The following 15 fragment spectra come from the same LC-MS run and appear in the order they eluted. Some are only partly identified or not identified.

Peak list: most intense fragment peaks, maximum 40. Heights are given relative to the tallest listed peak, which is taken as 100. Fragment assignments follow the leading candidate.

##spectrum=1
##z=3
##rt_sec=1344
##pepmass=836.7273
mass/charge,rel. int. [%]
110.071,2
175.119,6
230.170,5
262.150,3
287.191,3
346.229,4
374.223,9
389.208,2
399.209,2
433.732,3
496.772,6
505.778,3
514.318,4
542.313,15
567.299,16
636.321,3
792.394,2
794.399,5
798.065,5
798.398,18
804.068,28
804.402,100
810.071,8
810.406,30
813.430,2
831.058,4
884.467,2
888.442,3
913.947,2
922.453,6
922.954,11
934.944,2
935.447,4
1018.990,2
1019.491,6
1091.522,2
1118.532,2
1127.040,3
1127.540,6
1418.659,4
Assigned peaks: 175.12 (y1); 262.15 (y2); 399.21 (y3); 567.30 (y5); 287.19 (b1); 374.22 (b2); 542.31 (b4); 813.43 (b7); 884.47 (b8); 1418.66 (b14); 636.32 (y6-H3PO4); 496.77 (y9-H3PO4^2); 934.94 (y19-H3PO4^2); 1018.99 (y21-H3PO4^2); 922.45 (b18-H3PO4^2); 1118.53 (b22-H3PO4^2); 346.23 (a2); 514.32 (a4); 804.07 (p-H3PO4^3); 831.06 (p-NH3^3); 110.07 (imm. H); 230.17 (tag ion); 922.95 (b18-H3PO4^2 isotope); 935.45 (y19-H3PO4^2 isotope); 1019.49 (y21-H3PO4^2 isotope)
Best candidate: (tmt)-GSPAPSSASSSASDLSRS(ph)PAHSR
Assignment confidence: good
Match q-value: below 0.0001; Taxon: Mus musculus

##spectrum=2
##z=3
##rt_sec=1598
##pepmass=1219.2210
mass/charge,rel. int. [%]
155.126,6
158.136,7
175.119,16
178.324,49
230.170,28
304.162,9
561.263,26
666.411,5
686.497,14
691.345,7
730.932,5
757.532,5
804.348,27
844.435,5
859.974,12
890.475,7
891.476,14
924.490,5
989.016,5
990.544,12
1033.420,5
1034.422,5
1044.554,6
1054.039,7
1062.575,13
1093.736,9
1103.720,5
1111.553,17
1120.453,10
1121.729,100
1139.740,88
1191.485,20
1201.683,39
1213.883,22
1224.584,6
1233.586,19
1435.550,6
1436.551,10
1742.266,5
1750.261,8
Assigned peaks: 175.12 (y1); 304.16 (y2); 561.26 (y4); 804.35 (y6); 1033.42 (y9); 1120.45 (y10); 1191.49 (y11); 1435.55 (y13); 666.41 (b5^2); 730.93 (b6^2); 859.97 (b8^2); 924.49 (b9^2); 989.02 (b10^2); 230.17 (tag ion); 1034.42 (y9 isotope); 1436.55 (y13 isotope)
Best candidate: (tmt)-EK(tmt)EK(tmt)EEEEEEEDEDASGGDQDQEER
Assignment confidence: firm
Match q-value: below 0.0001; Taxon: Mus musculus

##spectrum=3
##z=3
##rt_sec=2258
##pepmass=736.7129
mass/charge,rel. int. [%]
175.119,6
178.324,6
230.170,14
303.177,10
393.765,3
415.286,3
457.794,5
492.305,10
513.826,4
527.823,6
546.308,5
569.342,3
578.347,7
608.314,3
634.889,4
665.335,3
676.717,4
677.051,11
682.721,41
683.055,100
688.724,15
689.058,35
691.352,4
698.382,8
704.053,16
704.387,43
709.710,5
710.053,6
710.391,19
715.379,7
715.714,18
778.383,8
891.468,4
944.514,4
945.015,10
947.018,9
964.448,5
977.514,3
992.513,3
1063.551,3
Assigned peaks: 175.12 (y1); 303.18 (y3); 608.31 (y6); 393.77 (b4^2); 457.79 (b6^2); 691.35 (y7-CH4SO); 778.38 (y8-CH4SO); 891.47 (y9-CH4SO); 992.51 (y10-CH4SO); 1063.55 (y11-CH4SO); 492.31 (b7-H3PO4^2); 527.82 (b8-H3PO4^2); 578.35 (b9-H3PO4^2); 634.89 (b10-H3PO4^2); 704.05 (p-H3PO4^3); 715.38 (p-CH4SO^3); 230.17 (tag ion); 715.71 (p-CH4SO^3 isotope)
Best candidate: (tmt)-AK(tmt)AGAGS(ph)ATLSM(ox)AYAGAR
Assignment confidence: firm
Taxon: Mus musculus

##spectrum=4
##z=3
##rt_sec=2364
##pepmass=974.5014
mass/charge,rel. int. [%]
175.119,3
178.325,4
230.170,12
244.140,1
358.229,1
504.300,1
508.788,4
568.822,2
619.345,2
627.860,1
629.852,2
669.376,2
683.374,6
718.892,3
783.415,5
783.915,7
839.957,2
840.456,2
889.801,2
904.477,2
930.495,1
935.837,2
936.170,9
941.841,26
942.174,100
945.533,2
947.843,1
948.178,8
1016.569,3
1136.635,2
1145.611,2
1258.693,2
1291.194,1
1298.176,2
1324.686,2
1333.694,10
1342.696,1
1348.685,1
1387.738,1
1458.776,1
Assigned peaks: 175.12 (y1); 358.23 (b1); 504.30 (b4^2); 1136.64 (b5); 568.82 (b5^2); 619.35 (b6^2); 683.37 (b7^2); 718.89 (b8^2); 783.42 (b9^2); 839.96 (b10^2); 904.48 (b11^2); 244.14 (y2-H3PO4); 945.53 (y6-H3PO4); 1016.57 (y7-H3PO4); 508.79 (y7-H3PO4^2); 1145.61 (y8-H3PO4); 1258.69 (y9-H3PO4); 629.85 (y9-H3PO4^2); 1387.74 (y10-H3PO4); 1458.78 (y11-H3PO4); 941.84 (p-H3PO4^3); 230.17 (tag ion); 783.92 (b9^2 isotope); 840.46 (b10^2 isotope)
Best candidate: (tmt)-QK(tmt)YEETQAELEASQK(tmt)ES(ph)R
Assignment confidence: fair
Other contenders: (tmt)-QK(tmt)YEETQAELEAS(ph)QK(tmt)ESR [speculative]
The site of the modification is ambiguous.
Taxon: Mus musculus

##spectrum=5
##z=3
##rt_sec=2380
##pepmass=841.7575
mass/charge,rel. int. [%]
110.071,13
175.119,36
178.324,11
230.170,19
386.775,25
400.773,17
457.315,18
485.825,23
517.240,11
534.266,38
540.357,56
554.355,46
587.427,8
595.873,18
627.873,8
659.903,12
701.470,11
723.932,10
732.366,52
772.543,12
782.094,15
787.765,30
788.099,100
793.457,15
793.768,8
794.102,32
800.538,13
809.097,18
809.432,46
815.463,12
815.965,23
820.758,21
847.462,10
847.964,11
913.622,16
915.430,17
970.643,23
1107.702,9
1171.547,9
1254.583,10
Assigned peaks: 175.12 (y1); 534.27 (y4); 732.37 (y6); 587.43 (b1); 701.47 (b2); 800.54 (b3); 400.77 (b3^2); 913.62 (b4); 457.32 (b4^2); 970.64 (b5); 485.83 (b5^2); 1107.70 (b6); 554.36 (b6^2); 627.87 (b7^2); 517.24 (y4-NH3); 915.43 (y9-H3PO4); 1171.55 (y11-H3PO4); 847.46 (b12-H3PO4^2); 772.54 (a3); 809.10 (p-H3PO4^3); 110.07 (imm. H); 230.17 (tag ion); 809.43 (p-H3PO4^3 isotope); 847.96 (b12-H3PO4^2 isotope)
Best candidate: (tmt)-K(tmt)NVLGHM(ox)QQGGS(ph)PTPFDR
Assignment confidence: firm
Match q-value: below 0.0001; Taxon: Mus musculus

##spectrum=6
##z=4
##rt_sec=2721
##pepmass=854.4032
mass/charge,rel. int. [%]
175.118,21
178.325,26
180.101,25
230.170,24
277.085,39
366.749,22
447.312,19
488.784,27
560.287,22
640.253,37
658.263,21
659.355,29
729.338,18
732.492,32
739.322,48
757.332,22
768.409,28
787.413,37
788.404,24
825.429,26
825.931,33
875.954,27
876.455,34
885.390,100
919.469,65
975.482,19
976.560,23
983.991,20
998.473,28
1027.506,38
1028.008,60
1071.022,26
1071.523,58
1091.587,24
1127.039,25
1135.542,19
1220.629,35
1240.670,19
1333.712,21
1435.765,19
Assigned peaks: 175.12 (y1); 732.49 (y4); 366.75 (y4^2); 976.56 (y6); 488.78 (y6^2); 1091.59 (y7); 1220.63 (y8); 1333.71 (y9); 768.41 (y11^2); 825.43 (y12^2); 875.95 (y13^2); 919.47 (y14^2); 983.99 (y15^2); 1027.51 (y16^2); 1071.02 (y17^2); 1135.54 (y18^2); 658.26 (b4); 757.33 (b5); 885.39 (b6); 998.47 (b7); 975.48 (y15-NH3^2); 1127.04 (y18-NH3^2); 560.29 (b4-H3PO4); 640.25 (b4-H2O); 659.36 (b5-H3PO4); 739.32 (b5-H2O); 787.41 (b6-H3PO4); 729.34 (a5); 277.09 (M(ox)E internal); 230.17 (tag ion); 825.93 (y12^2 isotope); 876.46 (y13^2 isotope); 1028.01 (y16^2 isotope); 1071.52 (y17^2 isotope)
Best candidate: (tmt)-SS(ph)SSVQLM(ox)ESSESTNTTIEDEDTK(tmt)VR
Assignment confidence: tentative
Other contenders: (tmt)-S(ph)SSSVQLM(ox)ESSESTNTTIEDEDTK(tmt)VR [speculative]; (tmt)-SSS(ph)SVQLM(ox)ESSESTNTTIEDEDTK(tmt)VR [speculative]
The site of the modification is ambiguous.
Taxon: Mus musculus

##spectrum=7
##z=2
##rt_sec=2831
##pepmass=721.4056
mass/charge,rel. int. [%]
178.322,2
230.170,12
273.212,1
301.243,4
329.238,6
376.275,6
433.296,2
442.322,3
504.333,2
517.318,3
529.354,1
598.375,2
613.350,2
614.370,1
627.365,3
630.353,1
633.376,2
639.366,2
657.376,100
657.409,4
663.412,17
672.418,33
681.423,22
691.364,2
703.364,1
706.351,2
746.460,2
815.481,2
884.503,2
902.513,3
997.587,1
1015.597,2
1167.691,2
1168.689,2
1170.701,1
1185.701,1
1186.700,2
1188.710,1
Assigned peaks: 376.28 (y1); 504.33 (y2); 633.38 (y3); 746.46 (y4); 329.24 (b1); 442.32 (b2); 529.35 (b3); 815.48 (y5-H3PO4); 902.51 (y6-H3PO4); 1015.60 (y7-H3PO4); 598.38 (b4-H3PO4); 301.24 (a1); 672.42 (p-H3PO4^2); 230.17 (tag ion)
Best candidate: (tmt)-VISS(ph)IEQK(tmt)
Assignment confidence: good
Other contenders: (tmt)-VLSS(ph)IEQK(tmt) [speculative]
I/L variants: identical fragment masses.
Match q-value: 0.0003

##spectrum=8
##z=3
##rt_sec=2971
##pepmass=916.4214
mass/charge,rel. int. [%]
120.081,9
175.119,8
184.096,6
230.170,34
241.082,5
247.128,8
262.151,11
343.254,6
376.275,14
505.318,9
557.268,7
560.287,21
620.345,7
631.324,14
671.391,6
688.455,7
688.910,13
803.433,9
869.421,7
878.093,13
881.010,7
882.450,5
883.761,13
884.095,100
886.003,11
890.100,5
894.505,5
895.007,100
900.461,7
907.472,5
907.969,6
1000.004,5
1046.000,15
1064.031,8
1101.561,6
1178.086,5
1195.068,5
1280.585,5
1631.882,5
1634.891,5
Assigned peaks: 175.12 (y1); 262.15 (y2); 560.29 (b3); 631.32 (b4); 900.46 (b7); 557.27 (y5-H3PO4); 882.45 (b7-H2O); 883.76 (p-H3PO4^3); 120.08 (imm. F); 230.17 (tag ion)
Best candidate: (tmt)-SQDAPATFAFSPEEQRTPS(ph)ESR
Assignment confidence: tentative
Other contenders: (tmt)-SQDAPATFAFSPEEQRT(ph)PSESR [speculative]; (tmt)-SQDAPATFAFS(ph)PEEQRTPSESR [speculative]
The site of the modification is ambiguous.
Taxon: Mus musculus

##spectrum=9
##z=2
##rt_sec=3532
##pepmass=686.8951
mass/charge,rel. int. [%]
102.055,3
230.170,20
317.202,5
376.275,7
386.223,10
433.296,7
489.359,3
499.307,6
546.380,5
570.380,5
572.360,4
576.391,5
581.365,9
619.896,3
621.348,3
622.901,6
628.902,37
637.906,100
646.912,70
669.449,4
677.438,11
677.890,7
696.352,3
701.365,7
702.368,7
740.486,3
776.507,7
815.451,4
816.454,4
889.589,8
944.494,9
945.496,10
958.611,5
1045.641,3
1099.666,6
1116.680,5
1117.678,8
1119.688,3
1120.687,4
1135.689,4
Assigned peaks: 376.28 (y1); 489.36 (y2); 677.44 (y4); 776.51 (y5); 696.35 (b4); 499.31 (b3-H3PO4); 637.91 (p-H3PO4^2); 677.89 (p-H2O^2); 230.17 (tag ion)
Best candidate: (tmt)-VTS(ph)VSTLK(tmt)
Assignment confidence: tentative
Other contenders: (tmt)-VT(ph)SVSTLK(tmt) [tentative]
The site of the modification is ambiguous.
Taxon: Mus musculus

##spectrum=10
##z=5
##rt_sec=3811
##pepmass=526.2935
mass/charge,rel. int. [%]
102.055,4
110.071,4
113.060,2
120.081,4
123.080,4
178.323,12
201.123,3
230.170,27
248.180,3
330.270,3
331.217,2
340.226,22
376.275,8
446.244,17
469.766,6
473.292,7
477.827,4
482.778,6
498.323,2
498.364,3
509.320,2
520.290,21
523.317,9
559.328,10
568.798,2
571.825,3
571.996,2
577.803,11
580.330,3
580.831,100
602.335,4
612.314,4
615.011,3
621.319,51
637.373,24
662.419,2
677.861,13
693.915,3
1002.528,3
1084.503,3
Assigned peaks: 376.28 (y1); 340.23 (y3^2); 469.77 (y6^2); 520.29 (y7^2); 577.80 (y8^2); 621.32 (y9^2); 677.86 (y10^2); 331.22 (b1); 446.24 (b2); 559.33 (b3); 523.32 (b5^2); 580.83 (b6^2); 637.37 (b7^2); 693.92 (b8^2); 662.42 (y3-NH3); 568.80 (y8-H2O^2); 612.31 (y9-H2O^2); 571.83 (b6-H2O^2); 201.12 (IS internal); 473.29 (K(tmt)D internal); 602.34 (EK(tmt)D internal); 102.06 (imm. E); 120.08 (imm. F); 230.17 (tag ion)
Best candidate: (tmt)-TDLEK(tmt)DIISDTSGDFRK(tmt)
Assignment confidence: firm
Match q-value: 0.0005; Taxon: Mus musculus

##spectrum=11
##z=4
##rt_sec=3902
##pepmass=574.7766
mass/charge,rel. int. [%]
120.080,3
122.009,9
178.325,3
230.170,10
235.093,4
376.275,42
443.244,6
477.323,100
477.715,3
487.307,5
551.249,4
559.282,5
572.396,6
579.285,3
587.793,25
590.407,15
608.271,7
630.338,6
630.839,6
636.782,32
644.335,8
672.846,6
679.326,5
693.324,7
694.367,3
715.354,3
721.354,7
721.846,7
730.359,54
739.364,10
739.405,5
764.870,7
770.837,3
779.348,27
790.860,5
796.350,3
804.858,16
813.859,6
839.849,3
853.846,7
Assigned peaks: 376.28 (y1); 477.32 (y2); 590.41 (y3); 739.41 (y4); 477.72 (b6^2); 551.25 (b7^2); 608.27 (b8^2); 636.78 (b9^2); 693.32 (b10^2); 779.35 (b12^2); 853.85 (b13^2); 572.40 (y3-H2O); 443.24 (b3-H3PO4); 559.28 (b8-H3PO4^2); 587.79 (b9-H3PO4^2); 644.34 (b10-H3PO4^2); 672.85 (b11-H3PO4^2); 730.36 (b12-H3PO4^2); 770.84 (b12-NH3^2); 804.86 (b13-H3PO4^2); 120.08 (imm. F); 230.17 (tag ion)
Best candidate: (tmt)-GSS(ph)QREFNGLGDC(mmts)LTK(tmt)
Assignment confidence: tentative
Other contenders: (tmt)-GS(ph)SQREFNGLGDC(mmts)LTK(tmt) [tentative]
The site of the modification is ambiguous.
Taxon: Mus musculus

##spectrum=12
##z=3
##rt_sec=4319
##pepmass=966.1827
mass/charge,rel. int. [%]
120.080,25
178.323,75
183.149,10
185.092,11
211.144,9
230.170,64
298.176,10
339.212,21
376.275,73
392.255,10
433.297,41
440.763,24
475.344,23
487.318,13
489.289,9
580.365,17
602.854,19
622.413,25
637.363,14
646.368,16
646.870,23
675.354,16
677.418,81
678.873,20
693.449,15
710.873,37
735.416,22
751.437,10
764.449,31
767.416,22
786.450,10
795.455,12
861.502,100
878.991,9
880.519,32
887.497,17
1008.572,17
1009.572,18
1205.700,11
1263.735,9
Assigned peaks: 376.28 (y1); 433.30 (y2); 580.37 (y3); 677.42 (y4); 339.21 (y4^2); 764.45 (y5); 861.50 (y6); 1008.57 (y7); 487.32 (b2); 880.52 (b7-H3PO4); 440.76 (b7-H3PO4^2); 489.29 (b8-H3PO4^2); 602.85 (b10-H3PO4^2); 646.37 (b11-H3PO4^2); 751.44 (b13-H3PO4^2); 183.15 (PL-CO internal); 185.09 (SP internal); 211.14 (PL internal); 298.18 (SPL internal); 120.08 (imm. F); 230.17 (tag ion); 646.87 (b11-H3PO4^2 isotope); 1009.57 (y7 isotope)
Best candidate: (tmt)-TRPGAVS(ph)PLNSPLSTTFPSPFGK(tmt)
Assignment confidence: firm
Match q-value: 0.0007; Taxon: Mus musculus

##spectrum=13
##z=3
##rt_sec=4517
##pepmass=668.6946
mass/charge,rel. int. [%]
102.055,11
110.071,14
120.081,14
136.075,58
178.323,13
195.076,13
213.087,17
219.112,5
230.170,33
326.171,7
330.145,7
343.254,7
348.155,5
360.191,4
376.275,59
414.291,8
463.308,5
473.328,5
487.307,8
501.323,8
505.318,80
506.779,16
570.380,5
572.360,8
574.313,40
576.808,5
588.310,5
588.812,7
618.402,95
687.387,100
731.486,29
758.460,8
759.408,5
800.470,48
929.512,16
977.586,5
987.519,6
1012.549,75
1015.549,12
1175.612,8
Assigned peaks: 376.28 (y1); 505.32 (y2); 618.40 (y3); 731.49 (y4); 343.25 (b1); 414.29 (b2); 501.32 (b3); 572.36 (b4); 687.39 (b5); 800.47 (b6); 929.51 (b7); 487.31 (y2-H2O); 977.59 (y6-H3PO4); 1012.55 (b8-H3PO4); 1175.61 (b9-H3PO4); 473.33 (a3); 102.06 (imm. E); 136.08 (imm. Y); 230.17 (tag ion)
Best candidate: (tmt)-LASADIET(ph)YLLEK(tmt)
Assignment confidence: firm
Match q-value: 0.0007

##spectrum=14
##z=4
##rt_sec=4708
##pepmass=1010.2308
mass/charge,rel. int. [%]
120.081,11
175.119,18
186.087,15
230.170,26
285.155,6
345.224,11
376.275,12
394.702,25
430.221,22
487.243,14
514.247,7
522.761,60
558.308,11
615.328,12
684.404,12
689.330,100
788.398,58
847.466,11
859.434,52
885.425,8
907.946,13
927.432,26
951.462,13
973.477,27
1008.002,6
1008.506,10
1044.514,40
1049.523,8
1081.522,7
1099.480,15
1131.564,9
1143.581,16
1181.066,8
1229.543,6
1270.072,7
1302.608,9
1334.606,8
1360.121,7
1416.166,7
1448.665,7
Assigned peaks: 175.12 (y1); 345.22 (y3); 684.40 (y6); 927.43 (y7); 1099.48 (y9); 907.95 (y14^2); 951.46 (y15^2); 1008.00 (y16^2); 1081.52 (y17^2); 1270.07 (y20^2); 689.33 (b5); 788.40 (b6); 859.43 (b7); 973.48 (b8); 1044.51 (b9); 1143.58 (b10); 1049.52 (y17-CH4SO^2); 186.09 (AN internal); 285.16 (VAN internal); 230.17 (tag ion); 1008.51 (y16^2 isotope)
Best candidate: (tmt)-AEGSDVANAVLDGADC(mmts)IM(ox)LSGETAK(tmt)GDY(ph)PLEAVR
Assignment confidence: good
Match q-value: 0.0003; Taxon: Mus musculus

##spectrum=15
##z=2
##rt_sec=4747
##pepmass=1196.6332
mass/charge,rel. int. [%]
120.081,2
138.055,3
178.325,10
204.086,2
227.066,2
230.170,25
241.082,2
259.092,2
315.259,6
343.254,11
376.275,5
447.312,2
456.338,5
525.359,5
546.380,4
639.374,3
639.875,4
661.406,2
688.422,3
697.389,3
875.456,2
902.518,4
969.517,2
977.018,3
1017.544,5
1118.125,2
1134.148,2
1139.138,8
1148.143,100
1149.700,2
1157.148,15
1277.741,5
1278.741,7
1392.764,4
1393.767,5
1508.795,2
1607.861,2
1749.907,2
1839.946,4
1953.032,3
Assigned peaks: 376.28 (y1); 447.31 (y2); 546.38 (y3); 661.41 (y4); 1277.74 (y9); 639.37 (y9^2); 1392.76 (y10); 343.25 (b1); 456.34 (b2); 525.36 (b3-H3PO4); 688.42 (b4-H3PO4); 902.52 (b6-H3PO4); 1017.54 (b7-H3PO4); 315.26 (a1); 120.08 (imm. F); 230.17 (tag ion); 639.88 (y9^2 isotope); 1278.74 (y9 isotope); 1393.77 (y10 isotope)
Best candidate: (tmt)-LLS(ph)YVDDEAFIRDVAK(tmt)
Assignment confidence: firm

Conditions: The sample was prepared from Mus musculus. Sample conditions: strain: C57BL/6J; material: quadriceps muscle; extract: TiO2 phosphopeptide enrichment (acetyl-lysine flow-through); sex: female; mixed groups: young, aged, aged + Corylin, pooled reference. Digestion of the proteins employed trypsin. Acquired on Orbitrap Fusion Lumos.